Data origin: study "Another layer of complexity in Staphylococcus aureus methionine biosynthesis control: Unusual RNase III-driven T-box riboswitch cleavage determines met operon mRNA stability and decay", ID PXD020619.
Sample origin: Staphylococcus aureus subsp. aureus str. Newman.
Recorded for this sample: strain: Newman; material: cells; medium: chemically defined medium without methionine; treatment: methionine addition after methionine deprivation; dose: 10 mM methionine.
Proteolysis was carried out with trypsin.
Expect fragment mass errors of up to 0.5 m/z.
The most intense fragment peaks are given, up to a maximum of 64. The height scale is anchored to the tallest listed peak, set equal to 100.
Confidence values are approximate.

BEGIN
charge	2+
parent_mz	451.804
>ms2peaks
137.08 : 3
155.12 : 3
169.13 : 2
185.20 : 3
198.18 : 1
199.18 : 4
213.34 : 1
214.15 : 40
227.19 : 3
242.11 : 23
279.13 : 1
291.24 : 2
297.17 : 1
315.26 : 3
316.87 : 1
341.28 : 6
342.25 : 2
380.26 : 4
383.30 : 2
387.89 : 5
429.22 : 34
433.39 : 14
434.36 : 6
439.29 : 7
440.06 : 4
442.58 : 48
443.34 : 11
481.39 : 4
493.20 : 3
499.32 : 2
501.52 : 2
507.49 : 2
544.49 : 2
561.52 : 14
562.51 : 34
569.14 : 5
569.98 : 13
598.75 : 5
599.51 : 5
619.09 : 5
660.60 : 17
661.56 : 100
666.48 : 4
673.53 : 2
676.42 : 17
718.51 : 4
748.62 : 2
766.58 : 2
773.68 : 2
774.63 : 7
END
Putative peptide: QLLSK(+8)IGK(+8) (0.45); or KIVKTSVK (0.10)
Assignments (first sequence): y(1)+ +K(+8) (155.12), y(6)+ (661.56), y(7)+ +L (774.63), y(7)++ (387.89), b(2)+ +QL (242.11), b(5)-NH3+ (561.52), b(6)-H2O+ (673.53), a(2)+ (214.15)